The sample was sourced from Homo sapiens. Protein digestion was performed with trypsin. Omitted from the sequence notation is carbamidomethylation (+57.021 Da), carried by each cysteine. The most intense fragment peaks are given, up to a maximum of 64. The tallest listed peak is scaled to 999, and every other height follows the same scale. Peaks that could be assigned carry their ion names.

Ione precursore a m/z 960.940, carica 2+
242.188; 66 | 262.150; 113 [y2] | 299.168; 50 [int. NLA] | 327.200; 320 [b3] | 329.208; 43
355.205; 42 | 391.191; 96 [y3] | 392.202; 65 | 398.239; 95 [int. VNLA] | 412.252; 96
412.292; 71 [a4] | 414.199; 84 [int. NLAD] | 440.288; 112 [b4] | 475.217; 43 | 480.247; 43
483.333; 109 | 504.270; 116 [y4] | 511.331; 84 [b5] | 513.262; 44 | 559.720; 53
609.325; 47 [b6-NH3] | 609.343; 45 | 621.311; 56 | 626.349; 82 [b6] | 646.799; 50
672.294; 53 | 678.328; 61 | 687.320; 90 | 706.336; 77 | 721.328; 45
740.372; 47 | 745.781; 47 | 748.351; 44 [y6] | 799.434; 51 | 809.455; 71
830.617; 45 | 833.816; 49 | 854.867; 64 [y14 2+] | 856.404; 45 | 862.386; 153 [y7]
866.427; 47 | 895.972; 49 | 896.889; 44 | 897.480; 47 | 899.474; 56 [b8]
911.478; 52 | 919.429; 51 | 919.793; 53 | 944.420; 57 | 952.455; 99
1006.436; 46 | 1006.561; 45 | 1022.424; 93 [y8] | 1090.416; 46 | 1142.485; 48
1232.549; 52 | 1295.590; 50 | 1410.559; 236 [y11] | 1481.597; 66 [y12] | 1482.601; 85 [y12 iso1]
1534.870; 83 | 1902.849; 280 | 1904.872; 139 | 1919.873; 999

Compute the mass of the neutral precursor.
In daltons, 1919.865, from (m/z − 1.00728) × 2.

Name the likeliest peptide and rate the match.
1. LVNLADCLCNEDLESR - confident

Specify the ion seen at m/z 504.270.
m/z 504.270 is labelled y4, which refers to the last 4 residues (LESR), charge 1+.